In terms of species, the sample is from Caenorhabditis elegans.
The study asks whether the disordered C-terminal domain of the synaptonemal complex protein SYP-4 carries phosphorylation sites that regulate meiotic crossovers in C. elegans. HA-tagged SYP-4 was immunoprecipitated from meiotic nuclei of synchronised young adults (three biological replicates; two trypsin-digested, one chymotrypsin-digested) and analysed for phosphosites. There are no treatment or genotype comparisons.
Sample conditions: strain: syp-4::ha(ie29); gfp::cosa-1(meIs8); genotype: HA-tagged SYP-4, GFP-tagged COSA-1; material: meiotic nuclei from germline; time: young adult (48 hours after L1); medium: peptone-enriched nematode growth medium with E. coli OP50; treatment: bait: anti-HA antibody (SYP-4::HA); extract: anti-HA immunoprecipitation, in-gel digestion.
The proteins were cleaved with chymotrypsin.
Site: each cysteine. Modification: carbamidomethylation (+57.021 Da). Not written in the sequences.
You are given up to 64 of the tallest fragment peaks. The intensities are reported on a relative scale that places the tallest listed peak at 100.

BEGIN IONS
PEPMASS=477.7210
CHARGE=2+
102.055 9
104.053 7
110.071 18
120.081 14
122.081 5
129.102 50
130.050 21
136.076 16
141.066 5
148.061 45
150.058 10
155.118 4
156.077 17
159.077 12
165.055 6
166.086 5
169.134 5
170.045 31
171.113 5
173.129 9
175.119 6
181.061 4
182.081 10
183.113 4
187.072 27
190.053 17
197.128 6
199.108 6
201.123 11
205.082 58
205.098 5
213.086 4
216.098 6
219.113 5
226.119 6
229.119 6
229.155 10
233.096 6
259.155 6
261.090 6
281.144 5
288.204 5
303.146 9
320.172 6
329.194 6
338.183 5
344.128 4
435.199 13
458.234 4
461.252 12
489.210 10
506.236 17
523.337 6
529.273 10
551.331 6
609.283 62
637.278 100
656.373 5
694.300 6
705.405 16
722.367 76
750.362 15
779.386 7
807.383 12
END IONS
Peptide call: YRDAMIGE [very high]
Molecular formula: C40H63N11O14S | Theoretical neutral mass: 953.4277 Da | Share of listed intensity explained: 56% | Bond coverage: 6 of 7 | Taxon: Caenorhabditis elegans | Neutral mass: 953.427 Da | Residues whose order the peaks leave open: Y1-R2
Assignments: 102.06: imm E, 104.05: imm M, 130.05: y1-H2O, 136.08: imm Y, 148.06: y1, 187.07: y2-H2O, 205.08: y2, 303.15: b2-NH3, 320.17: b2, 435.20: b3, 489.21: b4-NH3, 506.24: b4, 609.28: a5, 637.28: b5, 722.37: a6, 750.36: b6, 779.39: a7, 807.38: b7